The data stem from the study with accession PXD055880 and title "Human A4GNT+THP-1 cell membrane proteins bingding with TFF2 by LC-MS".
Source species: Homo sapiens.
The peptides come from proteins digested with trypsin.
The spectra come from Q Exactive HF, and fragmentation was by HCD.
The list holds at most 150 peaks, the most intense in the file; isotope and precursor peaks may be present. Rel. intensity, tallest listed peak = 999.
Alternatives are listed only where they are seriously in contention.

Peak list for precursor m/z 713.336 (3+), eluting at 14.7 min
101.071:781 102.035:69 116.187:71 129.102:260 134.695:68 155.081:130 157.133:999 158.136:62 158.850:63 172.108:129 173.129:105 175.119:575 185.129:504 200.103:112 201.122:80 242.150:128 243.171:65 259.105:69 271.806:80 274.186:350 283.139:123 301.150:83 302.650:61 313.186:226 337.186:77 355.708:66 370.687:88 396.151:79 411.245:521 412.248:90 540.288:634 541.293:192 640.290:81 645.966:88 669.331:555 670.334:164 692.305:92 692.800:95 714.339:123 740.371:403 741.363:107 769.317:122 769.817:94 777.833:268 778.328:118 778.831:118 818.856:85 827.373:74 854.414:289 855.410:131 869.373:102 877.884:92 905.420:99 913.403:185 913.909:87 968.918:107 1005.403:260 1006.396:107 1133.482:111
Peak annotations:
175.12 → y1 +R
274.19 → y2 +V
411.25 → y3 +H
540.29 → y4 +E
669.33 → y5 +E
740.37 → y6 +A
370.69 → y6^2
854.41 → y7 +N
1005.40 → y8 +C[+47.9847]
1133.48 → y9 +K
692.31 → y11^2 +SY
777.83 → y13^2 +GN
827.37 → y14^2 +V
877.88 → y15^2 +T
913.40 → y16^2 +A
185.13 → b2 +AL
313.19 → b3 +Q
769.32 → y13-NH3^2
818.86 → y14-NH3^2
869.37 → y15-NH3^2
968.92 → y17-NH3^2
157.13 → a2
172.11 → int(QA-CO)
173.13 → int(TV-CO)
200.10 → int(QA)
201.12 → int(TV)
242.15 → int(LQ)
259.11 → int(GNS)
283.14 → int(QAT-H2O)
301.15 → int(QAT)
396.15 → int(EEH)
101.07 → immonium Q
158.14 → a2 13C
412.25 → y3 13C
541.29 → y4 13C
670.33 → y5 13C
769.82 → y13-NH3^2 13C
778.33 → y13^2 13C
778.83 → y13^2 13C2
855.41 → y7 13C
913.91 → y16^2 13C
Best match: ALQATVGNSYKC[+47.9847]NAEEHVR
Match probability: 0.90
Formula: C87H140N28O33S; Theoretical neutral mass: 2136.9858 Da; Intensity explained: 85%; Residues the ladder does not order: A1-L2, G7-N8, S9-Y10